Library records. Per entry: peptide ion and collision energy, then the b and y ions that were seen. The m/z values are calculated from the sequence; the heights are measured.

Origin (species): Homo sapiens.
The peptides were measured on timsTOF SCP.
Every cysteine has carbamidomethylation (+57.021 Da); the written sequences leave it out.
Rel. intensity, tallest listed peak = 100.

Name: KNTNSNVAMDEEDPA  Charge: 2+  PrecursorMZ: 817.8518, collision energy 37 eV
302.13 71 "y3"
458.24 100 "b4"
659.31 37 "b6"
675.25 30 "y6"
758.38 53 "b7"
806.29 62 "y7"
829.42 65 "b8"
877.32 58 "y8"
960.46 30 "b9"
1075.48 71 "b10"
1448.60 40 "b13"

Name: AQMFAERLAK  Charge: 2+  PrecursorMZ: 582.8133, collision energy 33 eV
331.23 57 "y3"
478.21 39 "b4"
487.34 82 "y4"
616.38 72 "y5"
678.29 15 "b6"
687.41 100 "y6"
834.39 55 "b7"
834.48 87 "y7"
947.48 60 "b8"
965.52 96 "y8"

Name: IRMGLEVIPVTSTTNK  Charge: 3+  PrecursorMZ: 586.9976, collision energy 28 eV
350.69 15 "b6(2+)"
400.23 60 "b7(2+)"
424.23 71 "y8(2+)"
456.77 55 "b8(2+)"
505.30 17 "b9(2+)"
550.28 32 "y5"
571.34 37 "b5"
651.33 32 "y6"
700.38 45 "b6"
750.40 38 "y7"
799.45 47 "b7"
847.45 100 "y8"
912.53 57 "b8"
1108.65 42 "b10"

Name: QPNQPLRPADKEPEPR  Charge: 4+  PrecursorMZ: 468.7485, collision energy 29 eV
272.17 40 "y2"
340.16 32 "b3"
401.21 55 "y3"
466.26 11 "b8(2+)"
498.27 100 "y4"
501.78 42 "b9(2+)"
519.76 25 "y9(2+)"
597.81 32 "y10(2+)"
627.31 22 "y5"
654.36 38 "y11(2+)"
702.88 43 "y12(2+)"
755.40 25 "y6"
823.93 42 "y14(2+)"
872.46 17 "y15(2+)"

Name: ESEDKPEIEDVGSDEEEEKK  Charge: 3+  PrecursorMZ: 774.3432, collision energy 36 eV
275.21 89 "y2"
346.12 60 "b3"
497.22 53 "y8(2+)"
525.73 47 "y9(2+)"
575.27 100 "y10(2+)"
586.75 68 "b10(2+)"
662.34 71 "y5"
765.83 99 "b14(2+)"
791.38 17 "y6"
866.89 40 "y15(2+)"
928.43 31 "b8"
988.45 69 "y17(2+)"
993.44 53 "y8"
1050.46 40 "y9"
1057.47 47 "b9"
1172.50 29 "b10"
1328.59 14 "b12"

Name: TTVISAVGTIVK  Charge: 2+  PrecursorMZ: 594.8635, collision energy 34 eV
203.10 14 "b2"
246.18 18 "y2"
302.17 14 "b3"
359.27 11 "y3"
415.26 19 "b4"
460.31 20 "y4"
502.29 12 "b5"
517.33 25 "y5"
573.32 18 "b6"
616.40 26 "y6"
687.44 18 "y7"
774.47 100 "y8"
887.56 28 "y9"
986.62 20 "y10"
1087.67 9 "y11"

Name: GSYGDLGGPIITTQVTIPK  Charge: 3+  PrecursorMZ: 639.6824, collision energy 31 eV
244.17 69 "y2"
357.25 74 "y3"
393.74 88 "y7(2+)"
444.26 86 "y8(2+)"
458.30 73 "y4"
480.17 50 "b5"
557.37 71 "y5"
593.26 86 "b6"
605.87 81 "y11(2+)"
650.28 83 "b7"
685.42 50 "y6"
707.30 56 "b8"
786.47 100 "y7"
804.35 50 "b9"
887.52 92 "y8"
917.44 40 "b10"
1000.60 17 "y9"
1113.69 33 "y10"